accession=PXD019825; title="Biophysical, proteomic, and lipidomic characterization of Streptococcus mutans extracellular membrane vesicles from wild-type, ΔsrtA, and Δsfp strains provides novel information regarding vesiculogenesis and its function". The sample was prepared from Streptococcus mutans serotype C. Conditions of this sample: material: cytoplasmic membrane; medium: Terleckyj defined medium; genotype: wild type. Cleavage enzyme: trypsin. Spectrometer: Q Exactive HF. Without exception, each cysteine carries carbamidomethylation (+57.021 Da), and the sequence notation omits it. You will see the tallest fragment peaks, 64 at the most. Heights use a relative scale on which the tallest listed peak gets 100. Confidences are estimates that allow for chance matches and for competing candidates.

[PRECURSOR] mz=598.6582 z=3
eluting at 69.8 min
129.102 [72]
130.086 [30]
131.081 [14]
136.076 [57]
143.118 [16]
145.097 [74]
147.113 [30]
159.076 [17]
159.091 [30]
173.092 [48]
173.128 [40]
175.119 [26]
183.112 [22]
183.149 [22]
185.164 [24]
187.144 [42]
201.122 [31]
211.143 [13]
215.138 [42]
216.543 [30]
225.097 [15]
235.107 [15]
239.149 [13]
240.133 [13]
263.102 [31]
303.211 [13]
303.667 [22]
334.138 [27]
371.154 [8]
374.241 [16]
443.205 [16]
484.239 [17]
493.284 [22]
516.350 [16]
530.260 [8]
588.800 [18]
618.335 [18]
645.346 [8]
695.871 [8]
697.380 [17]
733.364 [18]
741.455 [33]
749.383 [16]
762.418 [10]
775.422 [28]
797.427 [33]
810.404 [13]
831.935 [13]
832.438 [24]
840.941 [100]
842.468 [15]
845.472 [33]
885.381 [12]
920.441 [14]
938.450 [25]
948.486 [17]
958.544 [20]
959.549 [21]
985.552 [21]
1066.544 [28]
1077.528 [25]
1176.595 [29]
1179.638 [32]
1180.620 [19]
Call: ISAETIIKEQGLDNLK, carrying a sodium ion in place of a proton (+21.982 Da) at an undetermined site, probability 90%
Identified fragments: 147.113: y1; 374.241: y3; 938.450: y8; 1066.544: y9; 1179.638: y10; 697.380: y12²⁺; 797.427: y14²⁺; 840.941: y15²⁺; 201.122: b2; 985.552: b9; 493.284: b9²⁺; 129.102: y1-H2O; 130.086: y1-NH3; 303.667: y5-H2O²⁺; 920.441: y8-H2O; 831.935: y15-H2O²⁺; 832.438: y15-NH3²⁺; 183.112: b2-H2O; 484.239: b5-H2O; 173.128: a2